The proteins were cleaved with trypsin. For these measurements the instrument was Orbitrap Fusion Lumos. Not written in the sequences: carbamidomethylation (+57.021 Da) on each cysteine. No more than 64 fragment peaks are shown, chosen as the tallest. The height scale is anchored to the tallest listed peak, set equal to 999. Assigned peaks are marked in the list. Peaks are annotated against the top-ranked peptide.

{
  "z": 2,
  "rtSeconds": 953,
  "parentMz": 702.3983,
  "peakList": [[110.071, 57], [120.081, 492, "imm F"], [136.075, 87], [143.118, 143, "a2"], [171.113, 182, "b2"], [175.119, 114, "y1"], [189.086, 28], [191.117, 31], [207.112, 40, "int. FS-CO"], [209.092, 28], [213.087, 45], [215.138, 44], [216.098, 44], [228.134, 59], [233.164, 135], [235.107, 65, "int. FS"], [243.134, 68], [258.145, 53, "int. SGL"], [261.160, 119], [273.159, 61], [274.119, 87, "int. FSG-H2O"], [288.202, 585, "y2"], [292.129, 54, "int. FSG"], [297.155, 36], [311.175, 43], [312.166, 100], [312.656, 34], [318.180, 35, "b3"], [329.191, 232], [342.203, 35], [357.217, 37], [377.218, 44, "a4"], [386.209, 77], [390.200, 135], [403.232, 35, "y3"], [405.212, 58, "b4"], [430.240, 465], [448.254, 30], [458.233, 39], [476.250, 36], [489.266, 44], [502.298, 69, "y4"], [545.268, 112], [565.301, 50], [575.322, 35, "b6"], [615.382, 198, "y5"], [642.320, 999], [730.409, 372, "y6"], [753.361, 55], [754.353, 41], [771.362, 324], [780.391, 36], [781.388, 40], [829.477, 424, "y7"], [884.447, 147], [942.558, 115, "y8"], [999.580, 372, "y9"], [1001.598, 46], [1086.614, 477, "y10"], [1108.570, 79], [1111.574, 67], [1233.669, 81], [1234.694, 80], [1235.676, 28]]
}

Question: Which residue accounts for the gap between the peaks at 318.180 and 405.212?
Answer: Measured gap 87.032 versus residue mass 87.032: a match to serine (S).

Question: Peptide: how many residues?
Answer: Length: 13 residues.

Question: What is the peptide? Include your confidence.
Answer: VAFSGLVDIVDIR
Est. probability: 0.99

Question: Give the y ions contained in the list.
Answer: y1, y2, y3, y4, y5, y6, y7, y8, y9 and y10.

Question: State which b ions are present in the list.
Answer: b2, b3, b4 and b6.

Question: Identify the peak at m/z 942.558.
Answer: The peak at m/z 942.558 belongs to y8, i.e. the last 8 residues (LVDIVDIR), charge 1+.

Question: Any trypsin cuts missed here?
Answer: No, none.